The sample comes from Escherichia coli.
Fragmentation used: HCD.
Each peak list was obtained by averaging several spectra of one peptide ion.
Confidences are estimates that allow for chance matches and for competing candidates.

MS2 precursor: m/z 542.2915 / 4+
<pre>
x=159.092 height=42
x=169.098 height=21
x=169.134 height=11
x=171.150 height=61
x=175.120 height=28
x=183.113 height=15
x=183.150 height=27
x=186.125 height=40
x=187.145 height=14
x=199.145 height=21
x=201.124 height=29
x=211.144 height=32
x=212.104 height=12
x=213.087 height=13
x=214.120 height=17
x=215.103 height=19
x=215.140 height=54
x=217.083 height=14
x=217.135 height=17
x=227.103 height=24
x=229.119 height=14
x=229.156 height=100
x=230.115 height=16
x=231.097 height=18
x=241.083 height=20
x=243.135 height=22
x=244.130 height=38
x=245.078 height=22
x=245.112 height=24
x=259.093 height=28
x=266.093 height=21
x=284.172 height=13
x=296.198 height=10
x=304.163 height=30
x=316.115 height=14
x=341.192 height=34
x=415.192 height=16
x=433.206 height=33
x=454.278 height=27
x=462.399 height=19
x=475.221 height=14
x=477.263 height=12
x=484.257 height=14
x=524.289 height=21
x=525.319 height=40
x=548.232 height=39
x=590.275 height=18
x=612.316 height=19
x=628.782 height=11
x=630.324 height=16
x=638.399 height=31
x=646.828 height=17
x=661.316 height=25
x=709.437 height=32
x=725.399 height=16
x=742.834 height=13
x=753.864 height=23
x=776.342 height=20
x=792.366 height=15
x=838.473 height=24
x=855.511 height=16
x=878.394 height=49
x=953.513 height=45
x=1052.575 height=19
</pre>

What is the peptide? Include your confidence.
1) LTWTQLLEEVDEALALGHK | 99%

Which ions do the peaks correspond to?
* 159.092 = imm. W
* 187.145 = a2
* 215.140 = b2
* 284.172 = y2
* 316.115 = internal-DEA
* 341.192 = y3
* 454.278 = y4
* 477.263 = y9²⁺
* 484.257 = b4-H2O
* 525.319 = y5
* 612.316 = b5-H2O
* 630.324 = b5
* 638.399 = y6
* 646.828 = y12-H2O²⁺
* 709.437 = y7
* 725.399 = b6-H2O
* 838.473 = y8
* 953.513 = y9
* 1052.575 = y10

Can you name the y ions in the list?
y2, y3, y4, y5, y6, y7, y8, y9 and y10.

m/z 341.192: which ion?
For m/z 341.192, the assignment is y3: the last 3 residues (GHK), charge 1+.

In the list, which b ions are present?
b2 and b5.